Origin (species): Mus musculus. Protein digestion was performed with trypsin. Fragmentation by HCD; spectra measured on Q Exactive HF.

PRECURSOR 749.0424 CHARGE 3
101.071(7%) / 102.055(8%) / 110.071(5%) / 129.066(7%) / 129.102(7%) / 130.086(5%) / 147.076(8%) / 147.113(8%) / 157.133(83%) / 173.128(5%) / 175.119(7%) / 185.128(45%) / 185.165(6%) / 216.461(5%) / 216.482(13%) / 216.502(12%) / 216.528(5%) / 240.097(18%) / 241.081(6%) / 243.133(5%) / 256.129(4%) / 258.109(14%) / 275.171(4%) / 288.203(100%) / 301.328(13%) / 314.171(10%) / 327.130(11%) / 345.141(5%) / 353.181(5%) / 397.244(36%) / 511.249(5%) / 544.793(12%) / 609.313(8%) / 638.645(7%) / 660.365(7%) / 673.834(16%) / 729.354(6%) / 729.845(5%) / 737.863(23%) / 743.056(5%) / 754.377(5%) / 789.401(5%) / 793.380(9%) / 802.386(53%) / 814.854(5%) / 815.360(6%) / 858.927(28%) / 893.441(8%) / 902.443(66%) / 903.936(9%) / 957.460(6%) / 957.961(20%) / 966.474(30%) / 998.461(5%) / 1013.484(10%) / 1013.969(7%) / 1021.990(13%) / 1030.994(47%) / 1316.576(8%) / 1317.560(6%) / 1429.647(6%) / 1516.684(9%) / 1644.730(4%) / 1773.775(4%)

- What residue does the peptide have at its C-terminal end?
  R (arginine).

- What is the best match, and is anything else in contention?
  AIEQSIEQEEGLNRSSADLR
Conf.: high, 99%
Next best: n/a

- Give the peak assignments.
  {"288.203": "y2", "157.133": "a2", "902.443": "y16^2", "802.386": "y14^2", "1030.994": "y18^2", "185.128": "b2", "966.474": "y17^2", "858.927": "y15^2", "737.863": "y13^2", "957.961": "y17-NH3^2", "240.097": "int EQ-H2O", "673.834": "y12^2", "258.109": "int EQ", "1021.990": "y18-H2O^2", "544.793": "y10^2", "327.130": "int EQS-H2O", "314.171": "b3", "793.380": "y14-H2O^2", "609.313": "y11^2", "102.055": "imm E", "893.441": "y16-H2O^2", "175.119": "y1", "101.071": "imm Q", "729.354": "y13-NH3^2", "957.460": "y17-H2O^2", "511.249": "b5-H2O", "243.133": "int IE", "345.141": "int EQS"}